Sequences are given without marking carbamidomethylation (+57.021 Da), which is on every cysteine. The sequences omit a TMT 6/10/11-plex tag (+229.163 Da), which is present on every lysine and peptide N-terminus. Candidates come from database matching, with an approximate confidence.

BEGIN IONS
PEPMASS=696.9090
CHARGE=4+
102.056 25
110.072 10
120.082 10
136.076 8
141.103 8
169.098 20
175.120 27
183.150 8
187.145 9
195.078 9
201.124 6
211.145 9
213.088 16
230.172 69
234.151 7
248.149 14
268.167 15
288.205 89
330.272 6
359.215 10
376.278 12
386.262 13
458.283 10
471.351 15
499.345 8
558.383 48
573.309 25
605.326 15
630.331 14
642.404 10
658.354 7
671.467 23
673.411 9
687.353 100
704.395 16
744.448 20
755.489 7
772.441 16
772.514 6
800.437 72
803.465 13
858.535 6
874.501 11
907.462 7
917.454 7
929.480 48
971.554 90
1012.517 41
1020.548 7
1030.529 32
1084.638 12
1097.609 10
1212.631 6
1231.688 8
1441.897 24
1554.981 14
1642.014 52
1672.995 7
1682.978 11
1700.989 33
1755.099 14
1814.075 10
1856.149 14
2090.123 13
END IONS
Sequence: EVDGGLETLSLKLPAVVTTDLR
Probability: 99%
Molecular formula: C118[13C]8H216N28[15N]2O39; Calculated mass: 2783.6050 Da; Explained intensity: 82%; Source protein: Electron transfer flavoprotein subunit beta (fixA, Q0KDG0); Protein's organism: Cupriavidus necator; Observed mass: 2783.607 Da; Order not shown by the fragments: T18-D20
Annotated peaks: [(102.056, "immonium E"), (141.103, "int PA-CO"), (169.098, "int PA"), (175.120, "y1"), (183.150, "int LP-CO"), (201.124, "int LS"), (211.145, "int LP"), (230.172, "cleaved tag"), (268.167, "int PAV"), (288.205, "y2"), (359.215, "b1"), (458.283, "b2"), (471.351, "int LK"), (558.383, "int SLK"), (573.309, "b3"), (605.326, "y5"), (630.331, "b4"), (671.467, "int LSLK"), (687.353, "b5"), (704.395, "y6"), (772.441, "a6"), (800.437, "b6"), (803.465, "y7"), (874.501, "y8"), (929.480, "b7"), (971.554, "y9"), (1012.517, "b8-H2O"), (1030.529, "b8"), (1084.638, "y10"), (1212.631, "b10-H2O"), (1441.897, "y11"), (1554.981, "y12"), (1642.014, "y13"), (1672.995, "a12"), (1682.978, "b12-H2O"), (1700.989, "b12"), (1755.099, "y14"), (1814.075, "b13"), (1856.149, "y15")]

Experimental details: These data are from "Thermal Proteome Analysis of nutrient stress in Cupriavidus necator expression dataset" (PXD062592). Taxon: Cupriavidus necator H16. Experimental condition: strain: H16; material: cells. Digested with trypsin. The spectra were recorded on Q Exactive. Multiply charged fragments may be listed at their singly charged m/z, since the data were charge-deconvoluted.